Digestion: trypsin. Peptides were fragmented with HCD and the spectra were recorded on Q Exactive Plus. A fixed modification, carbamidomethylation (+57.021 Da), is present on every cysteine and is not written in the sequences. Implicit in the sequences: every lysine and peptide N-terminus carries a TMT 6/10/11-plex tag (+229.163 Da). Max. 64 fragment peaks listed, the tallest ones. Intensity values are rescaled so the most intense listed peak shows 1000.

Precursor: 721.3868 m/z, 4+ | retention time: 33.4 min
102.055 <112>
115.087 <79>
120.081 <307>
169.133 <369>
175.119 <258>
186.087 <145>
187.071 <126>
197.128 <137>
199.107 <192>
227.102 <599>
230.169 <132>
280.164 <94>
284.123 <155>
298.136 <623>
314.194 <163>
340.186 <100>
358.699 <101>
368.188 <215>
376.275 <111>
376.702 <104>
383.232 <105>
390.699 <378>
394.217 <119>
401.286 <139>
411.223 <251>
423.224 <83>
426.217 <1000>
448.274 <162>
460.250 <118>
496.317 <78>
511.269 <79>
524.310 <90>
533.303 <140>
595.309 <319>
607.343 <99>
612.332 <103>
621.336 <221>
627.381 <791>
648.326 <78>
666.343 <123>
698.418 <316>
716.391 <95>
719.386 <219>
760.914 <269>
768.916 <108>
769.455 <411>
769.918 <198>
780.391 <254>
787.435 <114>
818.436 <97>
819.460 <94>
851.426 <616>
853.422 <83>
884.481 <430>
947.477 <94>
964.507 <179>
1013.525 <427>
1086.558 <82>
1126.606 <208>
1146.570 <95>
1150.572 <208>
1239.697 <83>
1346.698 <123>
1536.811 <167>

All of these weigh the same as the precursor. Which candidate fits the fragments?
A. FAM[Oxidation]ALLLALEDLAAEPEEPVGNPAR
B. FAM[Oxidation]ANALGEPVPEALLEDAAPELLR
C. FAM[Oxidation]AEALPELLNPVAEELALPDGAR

B, which is FAM[Oxidation]ANALGEPVPEALLEDAAPELLR.

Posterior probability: 99%
Fragment matches: 627.381 is y5, 298.136 is internal-PEA, 851.426 is b6, 227.102 is internal-EP, 884.481 is y8, 1013.525 is y9, 769.455 is y7, 169.133 is internal-PV-CO, 595.309 is b3, 698.418 is y6, 120.081 is imm F, 175.119 is y1, 780.391 is b5, 411.223 is internal-PEAL, 1126.606 is y10, 1150.572 is b9, 199.107 is internal-EP-CO, 964.507 is b7, 1536.811 is y14, 314.194 is y5++, 448.274 is b2, 284.123 is internal-GEP, 186.087 is internal-AN, 401.286 is y3, 197.128 is internal-PV, 230.169 is intact tag, 187.071 is internal-GE, 1346.698 is b11, 666.343 is b4, 102.055 is imm E, 768.916 is y14++, 340.186 is internal-PEL, 607.343 is internal-PVPEAL, 716.391 is b5-CH4SO, 947.477 is b7-NH3, 524.310 is internal-PEALL, 1239.697 is y11, 423.224 is internal-EPVP